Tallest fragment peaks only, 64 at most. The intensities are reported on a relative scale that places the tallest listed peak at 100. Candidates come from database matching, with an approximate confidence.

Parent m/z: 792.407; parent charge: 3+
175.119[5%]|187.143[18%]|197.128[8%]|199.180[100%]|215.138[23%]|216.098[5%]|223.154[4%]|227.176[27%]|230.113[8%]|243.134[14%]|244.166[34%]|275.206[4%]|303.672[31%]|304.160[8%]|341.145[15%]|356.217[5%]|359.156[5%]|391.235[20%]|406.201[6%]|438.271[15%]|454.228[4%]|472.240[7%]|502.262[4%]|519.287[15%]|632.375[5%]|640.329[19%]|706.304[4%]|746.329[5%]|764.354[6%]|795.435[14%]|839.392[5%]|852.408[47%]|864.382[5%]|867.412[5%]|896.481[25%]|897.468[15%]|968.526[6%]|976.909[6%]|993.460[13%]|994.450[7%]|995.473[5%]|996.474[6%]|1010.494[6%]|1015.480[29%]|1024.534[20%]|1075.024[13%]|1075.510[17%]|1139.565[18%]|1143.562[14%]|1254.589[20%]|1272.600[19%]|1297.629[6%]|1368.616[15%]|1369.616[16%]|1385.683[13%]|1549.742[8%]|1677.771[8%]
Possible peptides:
1. LLETQLEYIEKYPDSDYKK [99%]
PTMs: none
Calculated monoisotopic mass: 2374.1944 Da
Intensity explained: 52%
Observed mass: 2374.199 Da
Residues the ladder does not order: T4-L6, E7-Y8, P13-D14, S15-D16
Interpreted peaks: 199.180 a(2), 852.408 y(7), 1015.480 y(8), 227.176 b(2), 215.138 LE-CO internal, 1254.589 y(10)-H2O, 640.329 y(5), 1272.600 y(10), 438.271 y(3), 341.145 ETQ-H2O internal, 243.134 LE internal, 1143.562 y(9), 1385.683 y(11), 1075.024 y(17)(2+), 1677.771 y(13), 230.113 TQ internal, 472.240 LETQ internal, 1010.494 y(16)(2+), 356.217 b(3), 839.392 y(13)(2+), 359.156 ETQ internal, 706.304 PDSDYK internal, 275.206 y(2)

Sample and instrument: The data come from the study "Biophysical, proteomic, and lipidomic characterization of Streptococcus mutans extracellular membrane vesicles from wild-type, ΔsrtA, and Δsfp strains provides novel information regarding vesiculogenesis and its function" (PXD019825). Species of origin: Streptococcus mutans serotype C. Sample details: material: cytoplasmic membrane; medium: Terleckyj defined medium; genotype: wild type. Peptides were generated by digestion with trypsin. Data were collected on Q Exactive HF.